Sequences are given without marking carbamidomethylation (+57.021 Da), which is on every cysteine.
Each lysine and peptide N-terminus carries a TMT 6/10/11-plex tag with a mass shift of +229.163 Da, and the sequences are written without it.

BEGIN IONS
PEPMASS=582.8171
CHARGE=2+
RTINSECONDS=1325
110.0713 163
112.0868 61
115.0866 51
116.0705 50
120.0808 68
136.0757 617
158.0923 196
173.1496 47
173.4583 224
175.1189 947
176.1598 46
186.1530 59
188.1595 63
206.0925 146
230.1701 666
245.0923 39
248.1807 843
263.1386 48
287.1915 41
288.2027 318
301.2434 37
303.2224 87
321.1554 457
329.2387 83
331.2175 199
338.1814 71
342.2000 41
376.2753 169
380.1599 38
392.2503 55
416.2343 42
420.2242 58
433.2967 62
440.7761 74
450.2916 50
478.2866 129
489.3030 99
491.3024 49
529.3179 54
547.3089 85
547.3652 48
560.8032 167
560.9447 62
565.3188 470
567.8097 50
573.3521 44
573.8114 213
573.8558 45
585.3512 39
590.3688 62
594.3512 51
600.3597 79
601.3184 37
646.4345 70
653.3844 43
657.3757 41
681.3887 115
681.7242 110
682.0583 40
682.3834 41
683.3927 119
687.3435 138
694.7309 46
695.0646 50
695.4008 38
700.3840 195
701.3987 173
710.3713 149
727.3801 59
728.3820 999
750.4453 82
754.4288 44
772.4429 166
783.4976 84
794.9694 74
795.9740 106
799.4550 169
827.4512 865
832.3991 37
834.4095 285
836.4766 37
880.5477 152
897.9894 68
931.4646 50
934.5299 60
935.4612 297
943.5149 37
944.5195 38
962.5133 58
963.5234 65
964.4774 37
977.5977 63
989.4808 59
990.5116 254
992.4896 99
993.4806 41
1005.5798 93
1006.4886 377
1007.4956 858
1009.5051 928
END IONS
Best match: TFSYVYR 0.99
Molecular formula: C53[13C]4H82N11[15N]O14
Theoretical neutral mass: 1163.6178 Da
Precursor error: +1.6 ppm
Bond coverage: 6 of 6
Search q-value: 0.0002
Source protein: Ropporin-1-like protein (ROPN1L, Q96C74)
Location: 167-173
Organism: Homo sapiens
Order not shown by the fragments: none
Fragment matches:
- 112.0868: imm R-NH3
- 120.0808: imm F
- 136.0757: imm Y
- 158.0923: y1-NH3
- 175.1189: y1
- 230.1701: intact tag
- 303.2224: a1
- 321.1554: y2-NH3
- 331.2175: b1
- 338.1814: y2
- 420.2242: y3-NH3
- 450.2916: a2
- 478.2866: b2
- 547.3089: b3-H2O
- 565.3188: b3
- 573.8114: parent-H2O++
- 687.3435: y5
- 700.3840: a4
- 710.3713: b4-H2O
- 728.3820: b4
- 799.4550: a5
- 827.4512: b5
- 834.4095: y6
- 962.5133: a6
- 963.5234: a6 iso1
- 990.5116: b6

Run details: This sample is of Homo sapiens origin. Sample conditions: material: sperm from semen; clinical group: normal. The digest was prepared with trypsin. The fragmentation method was HCD, and the measurements were made on Orbitrap Fusion.